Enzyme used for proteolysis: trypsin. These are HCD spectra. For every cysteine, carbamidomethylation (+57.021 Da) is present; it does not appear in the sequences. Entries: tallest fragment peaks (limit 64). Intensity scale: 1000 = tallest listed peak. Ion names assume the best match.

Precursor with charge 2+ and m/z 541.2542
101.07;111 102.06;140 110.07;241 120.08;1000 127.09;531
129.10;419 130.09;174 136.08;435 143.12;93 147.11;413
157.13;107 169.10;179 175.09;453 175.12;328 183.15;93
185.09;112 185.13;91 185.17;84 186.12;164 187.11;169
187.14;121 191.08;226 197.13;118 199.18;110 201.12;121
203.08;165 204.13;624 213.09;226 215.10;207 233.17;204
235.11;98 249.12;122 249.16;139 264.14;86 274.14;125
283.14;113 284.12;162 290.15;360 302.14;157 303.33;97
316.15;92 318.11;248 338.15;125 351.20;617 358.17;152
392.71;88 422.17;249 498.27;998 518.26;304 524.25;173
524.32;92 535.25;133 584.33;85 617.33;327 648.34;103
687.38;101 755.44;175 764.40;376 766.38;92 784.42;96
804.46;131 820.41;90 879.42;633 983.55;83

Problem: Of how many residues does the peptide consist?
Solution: 9 amino acid residues.

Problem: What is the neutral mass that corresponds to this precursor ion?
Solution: Result 1080.494 Da; calc: (m/z − 1.00728) × 2.

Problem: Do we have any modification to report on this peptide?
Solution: Negative.

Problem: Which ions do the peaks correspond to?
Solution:
  120.08 Imm-F
  175.09 a2+
  175.12 y1+
  203.08 b2+
  290.15 y2+
  318.11 b3+
  518.26 y4+
  617.33 y5+
  764.40 y6+
  879.42 y7+

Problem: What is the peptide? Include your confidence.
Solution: AMDFVLDDR
Probability: 99%